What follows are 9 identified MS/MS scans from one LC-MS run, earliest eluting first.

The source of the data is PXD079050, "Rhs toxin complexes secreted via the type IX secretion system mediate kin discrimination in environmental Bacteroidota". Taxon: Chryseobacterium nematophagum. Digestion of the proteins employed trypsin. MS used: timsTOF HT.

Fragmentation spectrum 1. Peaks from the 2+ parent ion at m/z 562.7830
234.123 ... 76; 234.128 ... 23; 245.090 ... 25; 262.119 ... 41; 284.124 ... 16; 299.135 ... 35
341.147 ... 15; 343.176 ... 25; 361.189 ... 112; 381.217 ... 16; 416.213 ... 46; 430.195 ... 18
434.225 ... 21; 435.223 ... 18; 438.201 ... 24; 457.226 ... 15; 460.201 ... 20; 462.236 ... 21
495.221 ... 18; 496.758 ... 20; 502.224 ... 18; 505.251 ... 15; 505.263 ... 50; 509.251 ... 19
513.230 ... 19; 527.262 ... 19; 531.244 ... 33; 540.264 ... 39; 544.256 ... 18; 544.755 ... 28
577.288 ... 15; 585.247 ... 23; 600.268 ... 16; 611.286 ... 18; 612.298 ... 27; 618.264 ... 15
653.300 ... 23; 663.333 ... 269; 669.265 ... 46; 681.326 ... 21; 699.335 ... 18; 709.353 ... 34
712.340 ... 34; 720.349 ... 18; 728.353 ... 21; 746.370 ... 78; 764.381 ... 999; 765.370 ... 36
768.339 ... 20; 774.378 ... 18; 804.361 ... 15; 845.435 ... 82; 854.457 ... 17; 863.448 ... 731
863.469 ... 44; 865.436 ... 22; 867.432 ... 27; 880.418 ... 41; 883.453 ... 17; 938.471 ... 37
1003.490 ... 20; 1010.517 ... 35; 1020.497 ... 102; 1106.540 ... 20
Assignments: 434.225: y4, 505.263: y5 +A, 663.333: y7 +TG, 764.381: y8 +T, 863.448: y9 +V, 1010.517: y10 +F, 262.119: b2 +NF, 361.189: b3 +V, 462.236: b4 +T, 416.213: y4-H2O, 746.370: y8-H2O, 845.435: y9-H2O, 496.758: y10-H2O^2, 245.090: b2-NH3, 343.176: b3-H2O, 234.123: a2
Putative peptide: NFVTTGAEASK [firm]
Chemical formula: C48H77N13O18
Calculated monoisotopic mass: 1123.5510 Da
Matched intensity: 69%
Bonds covered: 6 of 10

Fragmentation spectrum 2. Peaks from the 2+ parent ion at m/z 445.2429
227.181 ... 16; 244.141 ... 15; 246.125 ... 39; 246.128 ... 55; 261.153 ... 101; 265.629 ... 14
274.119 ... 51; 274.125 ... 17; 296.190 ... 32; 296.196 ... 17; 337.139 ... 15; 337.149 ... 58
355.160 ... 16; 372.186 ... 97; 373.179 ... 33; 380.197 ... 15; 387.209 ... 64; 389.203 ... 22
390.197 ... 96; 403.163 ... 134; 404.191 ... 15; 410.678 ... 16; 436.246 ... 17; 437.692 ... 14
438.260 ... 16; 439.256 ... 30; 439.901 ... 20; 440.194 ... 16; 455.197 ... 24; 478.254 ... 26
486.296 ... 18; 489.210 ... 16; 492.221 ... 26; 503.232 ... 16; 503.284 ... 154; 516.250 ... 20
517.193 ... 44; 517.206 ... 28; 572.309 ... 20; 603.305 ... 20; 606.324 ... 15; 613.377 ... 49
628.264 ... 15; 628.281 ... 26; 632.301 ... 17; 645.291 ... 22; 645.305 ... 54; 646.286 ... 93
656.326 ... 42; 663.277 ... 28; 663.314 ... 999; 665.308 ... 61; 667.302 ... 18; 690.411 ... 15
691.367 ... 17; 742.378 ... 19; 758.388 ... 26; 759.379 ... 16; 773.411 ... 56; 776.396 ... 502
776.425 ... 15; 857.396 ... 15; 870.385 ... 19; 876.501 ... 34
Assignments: 261.153: y2 +NK, 390.197: y3 +E, 503.284: y4 +I, 663.314: y5 +C(+57.02), 776.396: y6 +I, 387.209: b3 +IIC(+57.02), 372.186: y3-H2O, 373.179: y3-NH3, 645.305: y5-H2O, 646.286: y5-NH3, 758.388: y6-H2O, 759.379: y6-NH3, 436.246: parent-H2O^2, 403.163: int. C(+57.02)IE, 516.250: int. IC(+57.02)IE, 517.206: int. C(+57.02)IEN
Putative peptide: IIC(+57.02)IENK [firm]
Chemical formula: C38H68N10O12S
Calculated monoisotopic mass: 888.4739 Da
Matched intensity: 67%
Bonds covered: 5 of 6

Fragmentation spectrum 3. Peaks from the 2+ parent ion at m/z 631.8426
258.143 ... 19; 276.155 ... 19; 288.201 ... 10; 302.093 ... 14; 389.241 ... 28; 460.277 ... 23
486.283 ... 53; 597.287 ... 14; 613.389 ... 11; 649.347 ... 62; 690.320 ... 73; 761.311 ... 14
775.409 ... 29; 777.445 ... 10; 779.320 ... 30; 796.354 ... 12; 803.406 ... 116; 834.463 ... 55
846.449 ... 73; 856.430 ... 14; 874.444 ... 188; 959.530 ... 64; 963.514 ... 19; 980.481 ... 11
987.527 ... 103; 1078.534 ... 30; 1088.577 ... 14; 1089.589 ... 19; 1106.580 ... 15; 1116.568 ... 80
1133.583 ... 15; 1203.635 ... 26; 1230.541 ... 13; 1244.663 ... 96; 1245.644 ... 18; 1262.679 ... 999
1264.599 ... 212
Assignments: 276.155: y2 +EK, 389.241: y3 +L, 460.277: y4 +A, 846.449: y8, 1106.580: y10 +PY, 690.320: b6, 803.406: b7 +L, 874.444: b8 +A, 987.527: b9 +L, 1116.568: b10 +E, 258.143: y2-H2O, 856.430: b8-H2O, 775.409: a7, 959.530: a9, 1088.577: a10, 1262.679: parent
Putative peptide: RPYTDGLALEK [firm]
Chemical formula: C56H91N15O18
Calculated monoisotopic mass: 1261.6667 Da
Matched intensity: 71%
Bonds covered: 7 of 10

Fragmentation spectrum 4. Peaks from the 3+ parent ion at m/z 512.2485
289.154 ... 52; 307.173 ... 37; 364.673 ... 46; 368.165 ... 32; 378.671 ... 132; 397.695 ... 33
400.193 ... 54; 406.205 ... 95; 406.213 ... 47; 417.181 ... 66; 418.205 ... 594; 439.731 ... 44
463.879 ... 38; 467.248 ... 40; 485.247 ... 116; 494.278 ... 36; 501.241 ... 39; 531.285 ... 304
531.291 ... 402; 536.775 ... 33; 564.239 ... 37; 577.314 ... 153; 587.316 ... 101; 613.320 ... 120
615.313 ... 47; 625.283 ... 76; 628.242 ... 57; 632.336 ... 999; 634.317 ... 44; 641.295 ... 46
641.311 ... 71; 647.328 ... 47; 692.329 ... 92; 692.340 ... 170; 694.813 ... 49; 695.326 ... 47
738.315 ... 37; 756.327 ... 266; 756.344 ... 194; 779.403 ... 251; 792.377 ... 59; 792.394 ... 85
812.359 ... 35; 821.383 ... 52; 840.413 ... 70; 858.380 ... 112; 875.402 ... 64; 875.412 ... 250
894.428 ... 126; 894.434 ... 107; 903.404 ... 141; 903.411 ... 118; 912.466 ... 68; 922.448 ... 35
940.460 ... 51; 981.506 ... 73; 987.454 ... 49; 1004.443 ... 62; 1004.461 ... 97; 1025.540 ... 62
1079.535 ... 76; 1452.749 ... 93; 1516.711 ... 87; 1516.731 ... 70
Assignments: 418.205: y3 +ENR, 531.291: y4 +I, 632.336: y5 +T, 779.403: y6 +F, 894.434: y7 +D, 494.278: b4, 641.311: b5 +M(+15.99), 756.327: b6 +D, 378.671: b6^2, 903.404: b7 +F, 1004.443: b8 +T, 400.193: y3-H2O, 615.313: y5-NH3, 694.813: y11-H2O^2, 577.314: b5-CH4SO, 692.340: b6-CH4SO, 738.315: b6-H2O, 940.460: b8-CH4SO, 875.412: a7
Putative peptide: KHDLM(+15.99)DFTIENR [firm]
Chemical formula: C65H103N19O22S
Calculated monoisotopic mass: 1533.7246 Da
Matched intensity: 54%
Bonds covered: 6 of 11

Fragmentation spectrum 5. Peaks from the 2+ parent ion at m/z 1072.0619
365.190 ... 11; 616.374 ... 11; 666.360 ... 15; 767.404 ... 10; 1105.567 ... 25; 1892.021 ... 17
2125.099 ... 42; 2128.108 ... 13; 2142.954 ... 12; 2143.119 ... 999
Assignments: 616.374: y5, 1105.567: y9, 1892.021: y17, 365.190: b3 +NHL, 666.360: b6 +TSL, 767.404: b7 +T, 2143.119: parent
Putative peptide: NHLTSLTGTLPNYDNNKLK [good]
Chemical formula: C93H151N27O31
Calculated monoisotopic mass: 2142.1069 Da
Matched intensity: 94%
Bonds covered: 6 of 18

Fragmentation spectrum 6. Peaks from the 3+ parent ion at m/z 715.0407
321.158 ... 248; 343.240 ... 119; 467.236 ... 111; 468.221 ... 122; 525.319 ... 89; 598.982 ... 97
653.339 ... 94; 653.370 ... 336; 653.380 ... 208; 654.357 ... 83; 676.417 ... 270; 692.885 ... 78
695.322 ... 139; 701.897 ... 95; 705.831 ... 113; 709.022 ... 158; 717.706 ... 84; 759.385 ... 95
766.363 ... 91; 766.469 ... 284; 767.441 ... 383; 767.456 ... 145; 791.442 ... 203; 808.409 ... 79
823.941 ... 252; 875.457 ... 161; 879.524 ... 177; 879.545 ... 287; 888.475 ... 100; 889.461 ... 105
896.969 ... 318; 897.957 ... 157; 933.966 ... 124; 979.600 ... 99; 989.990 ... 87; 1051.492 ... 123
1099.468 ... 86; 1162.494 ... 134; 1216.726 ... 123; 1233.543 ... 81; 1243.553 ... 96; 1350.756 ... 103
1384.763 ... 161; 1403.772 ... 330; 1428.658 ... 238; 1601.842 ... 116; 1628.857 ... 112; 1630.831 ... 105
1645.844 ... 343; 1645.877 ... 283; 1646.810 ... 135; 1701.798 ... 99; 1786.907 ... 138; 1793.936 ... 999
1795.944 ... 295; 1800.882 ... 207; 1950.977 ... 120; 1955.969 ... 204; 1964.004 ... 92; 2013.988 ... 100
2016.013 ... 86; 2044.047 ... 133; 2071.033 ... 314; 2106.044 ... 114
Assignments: 343.240: y3 +PVK, 676.417: y6 +PHV, 791.442: y7 +D, 1786.907: y17, 2044.047: y19 +WA, 695.322: b6, 808.409: b7 +L, 1051.492: b10 +GAD, 1701.798: b16, 1800.882: b17 +V, 989.990: b19-H2O^2, 709.022: parent-H2O^3
Putative peptide: VWASHNLGADTSLDPHVPVK [good]
Chemical formula: C96H147N27O29
Calculated monoisotopic mass: 2142.0858 Da
Matched intensity: 16%
Bonds covered: 9 of 19

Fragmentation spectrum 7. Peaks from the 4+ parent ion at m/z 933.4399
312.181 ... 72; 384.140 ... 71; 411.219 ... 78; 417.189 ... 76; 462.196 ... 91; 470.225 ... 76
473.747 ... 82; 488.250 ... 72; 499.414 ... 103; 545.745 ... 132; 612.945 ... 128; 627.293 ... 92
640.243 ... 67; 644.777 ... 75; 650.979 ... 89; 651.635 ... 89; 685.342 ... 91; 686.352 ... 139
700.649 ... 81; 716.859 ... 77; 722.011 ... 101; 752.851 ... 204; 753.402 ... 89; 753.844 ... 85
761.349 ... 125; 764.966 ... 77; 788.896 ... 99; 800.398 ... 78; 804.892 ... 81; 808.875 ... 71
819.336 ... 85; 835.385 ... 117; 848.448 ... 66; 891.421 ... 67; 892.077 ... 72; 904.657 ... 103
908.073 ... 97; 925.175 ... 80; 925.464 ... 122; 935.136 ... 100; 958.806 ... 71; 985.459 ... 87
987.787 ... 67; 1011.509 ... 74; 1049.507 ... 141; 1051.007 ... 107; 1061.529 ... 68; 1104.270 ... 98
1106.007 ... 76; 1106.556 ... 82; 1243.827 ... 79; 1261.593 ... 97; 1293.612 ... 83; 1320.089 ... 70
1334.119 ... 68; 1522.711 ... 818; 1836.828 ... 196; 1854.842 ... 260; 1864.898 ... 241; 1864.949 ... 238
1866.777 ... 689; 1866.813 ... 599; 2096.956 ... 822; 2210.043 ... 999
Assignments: 411.219: y3 +TYK, 686.352: y5 +QF, 417.189: y6^2 +M(+15.99), 473.747: y7^2 +L, 1261.593: y10 +NSN, 761.349: y12^2 +PY, 1854.842: b17, 2096.956: b19 +IE, 2210.043: b20 +L, 752.851: y12-NH3^2, 1836.828: b17-H2O, 462.196: int. PYNS, 488.250: int. LPYN
Putative peptide: TIDNPNHSTYHLTSGESIELPYNSNLM(+15.99)QFTYK [good]
Chemical formula: C164H244N42O56S
Calculated monoisotopic mass: 3729.7257 Da
Matched intensity: 33%
Bonds covered: 8 of 31

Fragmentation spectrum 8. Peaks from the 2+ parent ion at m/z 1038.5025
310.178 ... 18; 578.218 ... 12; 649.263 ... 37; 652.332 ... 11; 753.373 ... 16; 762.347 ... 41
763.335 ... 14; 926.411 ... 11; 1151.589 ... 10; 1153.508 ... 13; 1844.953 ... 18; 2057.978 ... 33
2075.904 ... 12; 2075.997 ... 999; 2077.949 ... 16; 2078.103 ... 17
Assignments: 310.178: y2 +YK, 652.332: y5 +IND, 753.373: y6 +T, 1151.589: y10, 578.218: b5, 649.263: b6 +A, 762.347: b7 +L, 1153.508: b10 +YID, 2075.997: parent
Putative peptide: (-17.03)-QDVDHALYIDGITINDYK [good]
Chemical formula: C93H138N22O32
Calculated monoisotopic mass: 2074.9848 Da
Matched intensity: 91%
Bonds covered: 8 of 17

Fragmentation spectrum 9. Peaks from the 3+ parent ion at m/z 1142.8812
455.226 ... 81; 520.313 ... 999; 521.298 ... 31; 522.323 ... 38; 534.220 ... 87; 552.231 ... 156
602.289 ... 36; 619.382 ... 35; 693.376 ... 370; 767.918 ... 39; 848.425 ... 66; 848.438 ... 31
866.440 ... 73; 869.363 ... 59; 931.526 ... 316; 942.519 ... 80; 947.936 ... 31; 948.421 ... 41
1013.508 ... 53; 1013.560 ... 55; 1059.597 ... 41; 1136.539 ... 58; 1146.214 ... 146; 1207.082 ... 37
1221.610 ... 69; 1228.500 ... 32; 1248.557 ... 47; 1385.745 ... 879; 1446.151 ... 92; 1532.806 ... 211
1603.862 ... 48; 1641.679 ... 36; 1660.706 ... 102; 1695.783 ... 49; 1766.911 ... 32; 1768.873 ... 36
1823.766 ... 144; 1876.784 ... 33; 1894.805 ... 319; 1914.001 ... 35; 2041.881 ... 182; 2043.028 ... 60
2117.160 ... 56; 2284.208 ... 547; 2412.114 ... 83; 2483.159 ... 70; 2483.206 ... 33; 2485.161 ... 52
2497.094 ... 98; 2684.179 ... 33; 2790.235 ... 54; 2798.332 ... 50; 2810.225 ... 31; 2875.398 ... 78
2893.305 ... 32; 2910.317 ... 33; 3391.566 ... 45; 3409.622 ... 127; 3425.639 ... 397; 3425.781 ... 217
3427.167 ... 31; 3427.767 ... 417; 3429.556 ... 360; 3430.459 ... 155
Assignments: 520.313: y4, 619.382: y5 +V, 931.526: y8 +PNT, 1385.745: y12, 693.376: y12^2, 1532.806: y13 +F, 1603.862: y14 +A, 1766.911: y15 +Y, 1914.001: y16 +F, 2043.028: y17 +E, 2875.398: y25, 552.231: b5, 869.363: b8 +PGY, 1228.500: b11 +TEE, 1660.706: b15, 1823.766: b16 +Y, 1894.805: b17 +A, 2041.881: b18 +F, 1013.508: y17-NH3^2, 534.220: b5-H2O, 1876.784: b17-H2O, 2790.235: b25-H2O, 455.226: int. PTQQ
Putative peptide: TEGTYPGYTEEGVEFYAFPTQQPNTVPIYK [good]
Chemical formula: C159H224N34O51
Calculated monoisotopic mass: 3425.5980 Da
Matched intensity: 52%
Bonds covered: 12 of 29